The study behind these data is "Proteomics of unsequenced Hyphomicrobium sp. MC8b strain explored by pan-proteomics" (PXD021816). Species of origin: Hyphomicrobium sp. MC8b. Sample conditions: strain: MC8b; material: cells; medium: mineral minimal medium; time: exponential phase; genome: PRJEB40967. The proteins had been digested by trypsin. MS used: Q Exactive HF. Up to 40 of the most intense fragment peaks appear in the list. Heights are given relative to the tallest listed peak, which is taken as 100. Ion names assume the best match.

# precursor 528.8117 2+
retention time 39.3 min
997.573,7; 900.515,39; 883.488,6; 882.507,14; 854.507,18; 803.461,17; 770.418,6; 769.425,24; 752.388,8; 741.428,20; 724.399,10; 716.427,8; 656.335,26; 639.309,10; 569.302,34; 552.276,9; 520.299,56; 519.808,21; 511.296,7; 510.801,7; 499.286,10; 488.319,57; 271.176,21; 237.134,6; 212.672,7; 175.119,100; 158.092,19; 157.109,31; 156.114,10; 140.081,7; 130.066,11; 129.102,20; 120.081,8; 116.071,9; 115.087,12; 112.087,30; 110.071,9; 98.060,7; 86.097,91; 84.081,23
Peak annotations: imm(L/I) (86.097), imm(R-NH3) (112.087), y1-H2O (157.109), y1-NH3 (158.092), y1 (175.119), b2-NH3 (237.134), y2-NH3 (271.176), y4 (488.319), precursor-H2O^2 (519.808), precursor-NH3^2 (520.299), b5-NH3 (552.276), b5 (569.302), b6-NH3 (639.309), b6 (656.335), y6 (716.427), a7 (741.428), b7-NH3 (752.388), b7 (769.425), y7 (803.461), a8 (854.507), b8 (882.507), y8-NH3 (883.488), y8 (900.515)
Suggested sequence: RPSLDSIIR
Match probability: 99%
Modified residues: none
Chemical formula: C45H81N15O14
Error: +0.1 ppm
Share of listed intensity explained: 80%
Neutral mass: 1055.609 Da
Order not shown by the fragments: L4-D5